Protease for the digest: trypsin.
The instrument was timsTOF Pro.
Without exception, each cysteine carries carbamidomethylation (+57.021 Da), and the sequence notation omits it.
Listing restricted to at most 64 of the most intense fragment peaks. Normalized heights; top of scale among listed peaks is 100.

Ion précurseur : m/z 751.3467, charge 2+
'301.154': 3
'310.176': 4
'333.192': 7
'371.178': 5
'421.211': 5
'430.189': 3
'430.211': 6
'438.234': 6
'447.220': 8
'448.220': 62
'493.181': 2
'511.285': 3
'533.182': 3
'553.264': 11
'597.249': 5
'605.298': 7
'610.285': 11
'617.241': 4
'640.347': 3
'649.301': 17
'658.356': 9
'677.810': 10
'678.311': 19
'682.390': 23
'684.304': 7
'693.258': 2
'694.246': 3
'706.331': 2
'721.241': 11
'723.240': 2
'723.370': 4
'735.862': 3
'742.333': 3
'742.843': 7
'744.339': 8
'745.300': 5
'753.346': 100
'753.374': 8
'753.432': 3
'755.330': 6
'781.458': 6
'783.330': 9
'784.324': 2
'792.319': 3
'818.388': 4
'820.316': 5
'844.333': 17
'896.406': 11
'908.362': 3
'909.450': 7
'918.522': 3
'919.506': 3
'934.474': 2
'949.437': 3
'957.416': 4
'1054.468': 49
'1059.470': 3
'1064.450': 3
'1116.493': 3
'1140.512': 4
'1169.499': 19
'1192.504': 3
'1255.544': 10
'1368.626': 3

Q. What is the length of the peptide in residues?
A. It has 12 residues.

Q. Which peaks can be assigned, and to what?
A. 310.176 y2, 438.234 y3, 553.264 y4, 684.304 y5, 844.333 y6, 957.416 y7, 1054.468 y8, 1169.499 y9, 649.301 y10++, 677.810 y11++, 333.192 b3, 448.220 b4, 658.356 b6, 818.388 b7, 949.437 b8, 1064.450 b9, 1192.504 b10, 421.211 y3-NH3, 430.211 b4-H2O, 640.347 b6-H2O, 742.333 p-H2O++, 617.241 int(PLCMD), 745.300 int(PLCMDQ)

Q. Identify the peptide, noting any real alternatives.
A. {"FGKDPLCMDQYK": 0.99}

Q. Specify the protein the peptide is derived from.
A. Choline/carnitine acyltransferase domain-containing protein (EDS130_LOCUS11981, A0A814CJB3, Adineta ricciae), residues 186 to 197.